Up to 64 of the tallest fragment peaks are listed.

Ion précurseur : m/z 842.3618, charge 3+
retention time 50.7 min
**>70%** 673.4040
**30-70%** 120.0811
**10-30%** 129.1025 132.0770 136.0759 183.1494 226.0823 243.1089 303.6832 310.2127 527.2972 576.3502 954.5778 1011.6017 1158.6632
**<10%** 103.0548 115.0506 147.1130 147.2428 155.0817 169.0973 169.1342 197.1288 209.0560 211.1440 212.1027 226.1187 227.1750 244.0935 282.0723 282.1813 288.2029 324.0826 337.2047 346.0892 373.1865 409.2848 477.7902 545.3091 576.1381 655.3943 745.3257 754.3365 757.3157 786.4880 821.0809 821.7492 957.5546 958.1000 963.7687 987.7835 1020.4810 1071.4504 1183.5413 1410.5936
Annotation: y1 +K (147.1130) | y5 (576.3502) | y6 +P (673.4040) | y6^2 (337.2047) | y7 +L (786.4880) | y9 +PA (954.5778) | y9^2 (477.7902) | y10 +G (1011.6017) | y11 +F (1158.6632) | b2 +NQ (243.1089) | y1-H2O (129.1025) | b2-NH3 (226.0823) | GP internal (155.0817) | PA internal (169.0973) | LP-CO internal (183.1494) | LP internal (211.1440) | GPA internal (226.1187) | QD internal (244.0935) | PAL internal (282.1813) | DDD internal (346.0892) | FGPA internal (373.1865) | PPGFK internal (527.2972) | F immonium (120.0811)
What it could be:
1. NQDDDDDDDDGFFGPALPPGFKK: strong
Molecular formula: C110H153N27O42; Error: -1.2 ppm; Matched intensity: 69%; Cleavages seen: 8 of 22; Observed mass: 2524.064 Da

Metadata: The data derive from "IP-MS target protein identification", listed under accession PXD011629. Sample conditions: material: SDS-PAGE gel band of immunoprecipitate; treatment: immunoprecipitation with monoclonal antibody; extract: antibody pull-down, in-gel digest. The protease here was trypsin. The technique used to fragment the peptides was HCD.